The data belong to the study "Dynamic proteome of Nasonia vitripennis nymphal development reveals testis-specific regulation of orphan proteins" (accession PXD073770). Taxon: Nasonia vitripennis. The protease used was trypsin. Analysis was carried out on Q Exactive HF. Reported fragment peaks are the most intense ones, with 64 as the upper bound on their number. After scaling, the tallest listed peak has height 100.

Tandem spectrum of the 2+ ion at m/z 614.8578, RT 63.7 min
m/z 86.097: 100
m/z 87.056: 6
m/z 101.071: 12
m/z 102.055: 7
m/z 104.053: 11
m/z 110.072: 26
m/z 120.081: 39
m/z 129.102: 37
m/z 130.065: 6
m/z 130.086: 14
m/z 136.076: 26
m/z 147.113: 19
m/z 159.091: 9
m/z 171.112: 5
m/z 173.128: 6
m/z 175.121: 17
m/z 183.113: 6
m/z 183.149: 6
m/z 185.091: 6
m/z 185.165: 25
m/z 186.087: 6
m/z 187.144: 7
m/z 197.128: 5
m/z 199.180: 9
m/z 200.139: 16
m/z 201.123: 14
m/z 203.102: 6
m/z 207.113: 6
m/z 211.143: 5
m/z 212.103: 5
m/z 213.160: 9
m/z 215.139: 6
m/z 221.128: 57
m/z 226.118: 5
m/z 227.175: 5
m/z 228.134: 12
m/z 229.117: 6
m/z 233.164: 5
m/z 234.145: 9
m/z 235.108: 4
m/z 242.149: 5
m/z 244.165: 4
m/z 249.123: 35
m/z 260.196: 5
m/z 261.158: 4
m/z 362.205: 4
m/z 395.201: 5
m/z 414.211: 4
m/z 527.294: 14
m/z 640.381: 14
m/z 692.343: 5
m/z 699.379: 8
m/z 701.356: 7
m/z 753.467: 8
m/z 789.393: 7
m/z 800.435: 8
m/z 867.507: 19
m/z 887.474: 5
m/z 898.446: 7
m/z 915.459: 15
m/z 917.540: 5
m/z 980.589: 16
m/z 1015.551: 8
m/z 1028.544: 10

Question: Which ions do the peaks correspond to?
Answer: y1 (147.113); y2 (234.145); y5 (527.294); y6 (640.381); y7 (753.467); y8 (867.507); y9 (980.589); b2 (249.123); b3 (362.205); y1-H2O (129.102); y1-NH3 (130.086); a2 (221.128); int LG (171.112); int LL-CO (199.180); int LN-CO (200.139); int LL (227.175); int LN (228.134); int FL-CO (233.164); int FL (261.158); Imm-L/I (86.097); Imm-N (87.056); Imm-H (110.072); Imm-F (120.081)

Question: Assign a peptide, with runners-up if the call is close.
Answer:
1) TFLNLLGHVSK [near certain, 99%]
Further peaks fit a co-eluting peptide: TTIDTFYTIR [z=2] - y1 (175.121); b2 (203.102); y5 (699.379); y6 (800.435); y7 (915.459); y8 (1028.544)